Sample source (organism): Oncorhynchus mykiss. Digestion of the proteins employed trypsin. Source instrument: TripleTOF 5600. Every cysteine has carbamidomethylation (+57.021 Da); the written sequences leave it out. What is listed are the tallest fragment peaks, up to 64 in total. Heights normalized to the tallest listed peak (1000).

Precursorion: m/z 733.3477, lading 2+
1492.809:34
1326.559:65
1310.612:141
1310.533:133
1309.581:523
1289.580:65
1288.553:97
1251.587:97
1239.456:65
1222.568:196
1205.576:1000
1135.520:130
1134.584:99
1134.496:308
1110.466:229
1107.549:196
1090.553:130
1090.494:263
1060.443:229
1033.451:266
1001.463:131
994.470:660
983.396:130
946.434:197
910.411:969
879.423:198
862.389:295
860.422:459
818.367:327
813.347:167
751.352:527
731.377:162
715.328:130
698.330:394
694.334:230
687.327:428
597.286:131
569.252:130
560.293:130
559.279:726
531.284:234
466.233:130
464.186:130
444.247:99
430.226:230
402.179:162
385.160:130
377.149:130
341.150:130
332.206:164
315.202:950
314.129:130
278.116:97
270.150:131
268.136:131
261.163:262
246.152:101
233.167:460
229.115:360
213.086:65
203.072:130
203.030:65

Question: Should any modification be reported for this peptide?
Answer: No, none.

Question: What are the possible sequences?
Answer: GVSDLDQGYTDPAK (near certain, 99%)

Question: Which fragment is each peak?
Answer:
315.202: y3+
751.352: y7+
1309.581: y12+
687.327: a7+
862.389: y8-NH3+
1090.494: y10-NH3+
531.284: y5+
430.226: y4+
694.334: y6+
879.423: y8+
1107.549: y10+
1222.568: y11+
341.150: b4-H2O+
569.252: b6-H2O+
715.328: b7+

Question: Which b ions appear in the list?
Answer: b7.